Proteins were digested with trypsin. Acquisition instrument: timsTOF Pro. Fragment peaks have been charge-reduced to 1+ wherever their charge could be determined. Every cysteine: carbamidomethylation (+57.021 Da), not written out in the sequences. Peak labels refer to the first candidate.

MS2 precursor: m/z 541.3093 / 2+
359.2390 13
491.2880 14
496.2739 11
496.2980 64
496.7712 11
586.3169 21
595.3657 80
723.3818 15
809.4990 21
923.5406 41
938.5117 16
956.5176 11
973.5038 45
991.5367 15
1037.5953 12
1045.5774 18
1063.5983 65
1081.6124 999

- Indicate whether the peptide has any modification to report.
  Yes, report hydroxyisobutyrylation on K4.

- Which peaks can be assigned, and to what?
  359.2390 = y(3), 496.2980 = y(4), 595.3657 = y(5), 809.4990 = y(6), 923.5406 = y(7), 586.3169 = b(5), 723.3818 = b(6), 1081.6124 = prec

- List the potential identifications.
  TGNK[hydroxyisobutyryl]VHAIR
P(correct): 0.90

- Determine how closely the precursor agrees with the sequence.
  Expected m/z 541.3093; deviation +0.1 ppm.

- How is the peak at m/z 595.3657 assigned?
  The ion y(5) accounts for m/z 595.3657: the last 5 residues (VHAIR), charge 1+.

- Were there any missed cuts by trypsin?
  Missed sites: 0.